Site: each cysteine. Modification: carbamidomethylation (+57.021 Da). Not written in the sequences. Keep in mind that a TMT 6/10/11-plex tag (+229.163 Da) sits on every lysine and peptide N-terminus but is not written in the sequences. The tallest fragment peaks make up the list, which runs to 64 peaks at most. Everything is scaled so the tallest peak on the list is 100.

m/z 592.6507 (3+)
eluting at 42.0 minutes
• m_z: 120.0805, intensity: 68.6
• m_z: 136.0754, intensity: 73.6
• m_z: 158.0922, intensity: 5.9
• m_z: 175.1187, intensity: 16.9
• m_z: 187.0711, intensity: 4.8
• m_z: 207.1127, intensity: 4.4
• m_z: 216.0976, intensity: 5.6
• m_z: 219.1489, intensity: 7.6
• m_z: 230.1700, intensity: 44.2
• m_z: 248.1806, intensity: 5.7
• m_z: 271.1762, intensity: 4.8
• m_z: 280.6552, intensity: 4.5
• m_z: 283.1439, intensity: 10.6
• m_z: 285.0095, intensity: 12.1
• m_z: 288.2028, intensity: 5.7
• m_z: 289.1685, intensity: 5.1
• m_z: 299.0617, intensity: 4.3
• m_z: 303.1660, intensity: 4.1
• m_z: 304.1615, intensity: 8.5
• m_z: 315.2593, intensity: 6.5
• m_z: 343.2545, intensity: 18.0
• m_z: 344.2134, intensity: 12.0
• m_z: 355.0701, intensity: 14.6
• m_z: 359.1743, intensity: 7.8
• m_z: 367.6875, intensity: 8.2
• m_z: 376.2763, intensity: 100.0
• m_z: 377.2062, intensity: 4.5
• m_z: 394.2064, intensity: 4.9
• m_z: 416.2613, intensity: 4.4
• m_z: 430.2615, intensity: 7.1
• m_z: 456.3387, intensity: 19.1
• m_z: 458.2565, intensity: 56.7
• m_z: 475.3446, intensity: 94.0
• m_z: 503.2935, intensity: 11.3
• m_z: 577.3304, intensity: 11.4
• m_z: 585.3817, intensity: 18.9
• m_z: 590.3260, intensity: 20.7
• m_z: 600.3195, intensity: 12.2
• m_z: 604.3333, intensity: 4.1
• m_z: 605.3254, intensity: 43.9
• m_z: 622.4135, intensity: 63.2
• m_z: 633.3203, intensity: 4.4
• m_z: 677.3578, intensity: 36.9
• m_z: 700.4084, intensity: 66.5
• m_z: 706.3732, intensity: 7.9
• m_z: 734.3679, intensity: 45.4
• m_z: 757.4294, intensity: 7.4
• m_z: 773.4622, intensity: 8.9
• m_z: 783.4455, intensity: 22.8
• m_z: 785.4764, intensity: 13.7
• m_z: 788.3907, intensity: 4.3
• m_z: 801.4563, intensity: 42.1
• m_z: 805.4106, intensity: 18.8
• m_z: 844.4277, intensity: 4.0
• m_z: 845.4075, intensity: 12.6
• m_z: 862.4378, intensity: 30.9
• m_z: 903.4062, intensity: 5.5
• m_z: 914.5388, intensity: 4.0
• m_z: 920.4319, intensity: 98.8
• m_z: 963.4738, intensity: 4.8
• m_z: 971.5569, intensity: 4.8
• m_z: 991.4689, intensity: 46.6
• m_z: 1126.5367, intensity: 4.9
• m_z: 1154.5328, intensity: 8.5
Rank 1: NNFEADAYFVK
How sure: high, 99%
Mods: only the fixed ones | Formula: C77[13C]8H124N16[15N]2O23 | Error: +0.4 ppm | Intensity explained: 62% | Cleavages seen: 10 of 10 | Protein match: T-cell immunomodulatory protein (Itfg1, Q8R4E1) | Location: 429-439 | Organism: Rattus norvegicus | Neutral mass: 1774.930 Da | Residues the ladder does not order: none
Fragment matches:
120.0805  imm. F
136.0754  imm. Y
187.0711  int. AD
230.1700  whole tag
344.2134  b1
376.2763  y1
430.2615  a2
458.2565  b2
475.3446  y2
577.3304  a3
605.3254  b3
622.4135  y3
706.3732  a4
734.3679  b4
785.4764  y4
805.4106  b5
903.4062  b6-NH3
920.4319  b6
963.4738  a7
991.4689  b7
1126.5367  a8
1154.5328  b8
Probable co-eluting peptide: LLEDTLGQSSSQLR, 3+, precursor 592.66. Ions: y1 175.1187, y2 288.2028, y3 416.2613, b2 456.3387, y4 503.2935, b3 585.3817, y5 590.3260, y6 677.3578, b4 700.4084, b5 801.4563, y8 862.4378, b6 914.5388, b7 971.5569

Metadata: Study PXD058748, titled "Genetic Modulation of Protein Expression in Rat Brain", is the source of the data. Derived from Rattus norvegicus. Sample conditions: material: whole brain. The digesting enzyme was trypsin. Instrument: Orbitrap Fusion, HCD.